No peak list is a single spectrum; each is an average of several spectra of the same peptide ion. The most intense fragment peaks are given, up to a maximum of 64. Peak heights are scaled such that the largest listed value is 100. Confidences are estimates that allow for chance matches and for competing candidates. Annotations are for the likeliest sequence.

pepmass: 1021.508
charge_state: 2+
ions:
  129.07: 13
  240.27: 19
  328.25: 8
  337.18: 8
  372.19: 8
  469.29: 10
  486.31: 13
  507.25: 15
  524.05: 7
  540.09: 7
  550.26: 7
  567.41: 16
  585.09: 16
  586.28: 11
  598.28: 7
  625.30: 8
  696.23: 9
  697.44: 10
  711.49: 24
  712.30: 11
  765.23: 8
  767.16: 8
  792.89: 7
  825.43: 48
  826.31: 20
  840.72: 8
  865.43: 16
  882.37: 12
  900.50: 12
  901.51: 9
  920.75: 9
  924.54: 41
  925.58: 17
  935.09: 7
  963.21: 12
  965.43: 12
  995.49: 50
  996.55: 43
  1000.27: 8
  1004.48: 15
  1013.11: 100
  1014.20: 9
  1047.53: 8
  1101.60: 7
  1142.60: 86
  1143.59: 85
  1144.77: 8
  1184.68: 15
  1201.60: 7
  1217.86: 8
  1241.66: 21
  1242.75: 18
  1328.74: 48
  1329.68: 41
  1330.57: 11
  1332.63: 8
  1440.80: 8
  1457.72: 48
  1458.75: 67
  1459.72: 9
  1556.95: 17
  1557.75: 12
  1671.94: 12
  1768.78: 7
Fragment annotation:
ion	m/z
y5	507.25
y7 +GF	711.49
y8 +N	825.43
y9 +V	924.54
y10 +A	995.49
y11 +F	1142.60
y12 +V	1241.66
y13 +S	1328.74
y14 +E	1457.72
y15 +V	1556.95
b3 +EKN	372.19
b4 +N	486.31
b8	900.50
b9 +F	1047.53
y14-NH3	1440.80
b2-H2O	240.27
b4-NH3	469.29
b5-H2O	567.41
b6-H2O	696.23
b6-NH3	697.44
b8-H2O	882.37
b10-NH3	1101.60
y7 isotope	712.30
y8 isotope	826.31
b8 isotope	901.51
y9 isotope	925.58
y12 isotope	1242.75
y13 isotope	1329.68
y15 isotope	1557.75
Call: EKNNVESVFAVNGFGFAGR
Assignment confidence: near certain, 99%
Calculated monoisotopic mass: 2041.0017 Da; Matched intensity: 53%; Source protein: Multidrug efflux pump subunit AcrB (acrB, P31224); Protein positions: 602-620; Taxon: Escherichia coli; Stretches of unproven order: E1-N3, G13-F14, G15-R19

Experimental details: The sample was sourced from Escherichia coli. Fragmentation type: HCD. Fragment m/z values are accurate only to about 0.5.